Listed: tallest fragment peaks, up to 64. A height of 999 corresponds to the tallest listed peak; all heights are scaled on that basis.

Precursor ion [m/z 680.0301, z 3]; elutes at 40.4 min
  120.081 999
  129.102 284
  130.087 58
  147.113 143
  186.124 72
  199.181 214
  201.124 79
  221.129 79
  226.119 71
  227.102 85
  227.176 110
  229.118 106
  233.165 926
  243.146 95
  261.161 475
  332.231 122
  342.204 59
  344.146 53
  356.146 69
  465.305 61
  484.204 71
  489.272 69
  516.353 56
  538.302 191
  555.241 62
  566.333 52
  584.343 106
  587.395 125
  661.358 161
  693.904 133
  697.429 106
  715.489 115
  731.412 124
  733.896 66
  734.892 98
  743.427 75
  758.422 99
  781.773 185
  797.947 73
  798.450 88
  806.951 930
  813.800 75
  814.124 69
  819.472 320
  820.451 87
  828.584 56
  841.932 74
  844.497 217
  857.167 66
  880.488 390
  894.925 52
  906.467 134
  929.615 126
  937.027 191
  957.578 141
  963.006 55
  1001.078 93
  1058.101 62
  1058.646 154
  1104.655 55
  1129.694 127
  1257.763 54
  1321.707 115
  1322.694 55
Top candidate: ILEDVFPEFKDLTAVSSK [0.90]
Chemical formula: C94H148N20O30
Error: +0.7 ppm
Share of listed intensity explained: 26%
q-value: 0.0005
Organism: Methanococcus maripaludis
Neutral mass: 2037.068 Da
Residues whose order the peaks leave open: D4-V5, P7-K10, D11-S17
Marked peaks:
120.081: imm(F)
129.102: y1-H2O
130.087: y1-NH3
147.113: y1
199.181: a2
227.176: b2
344.146: internal-EDV
661.358: y12^2+
734.892: y13^2+
820.451: y8
841.932: y15^2+
906.467: y16^2+
963.006: y17^2+
1321.707: y12
Further peaks fit a co-eluting peptide: FLIDINKLFPEEQAETLKAAIGKK, 4+, precursor 679.89. Ions: b2 261.161, y3 332.231, b4 489.272, y5 516.353, y6 587.395, y7 715.489, b7 844.497, y9 929.615, b8 957.578, b9 1104.655, y11 1129.694, y12 1257.763

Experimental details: Species listed for the study: Nitratidesulfovibrio vulgaris str. Hildenborough and Methanococcus maripaludis S2. Experimental condition: treatment: monoculture; material: whole cells; medium: CCMA medium, anaerobic, 37 °C; time: stationary phase. Digested with trypsin. Precursors were fragmented using HCD; instrument: Orbitrap Exploris 480.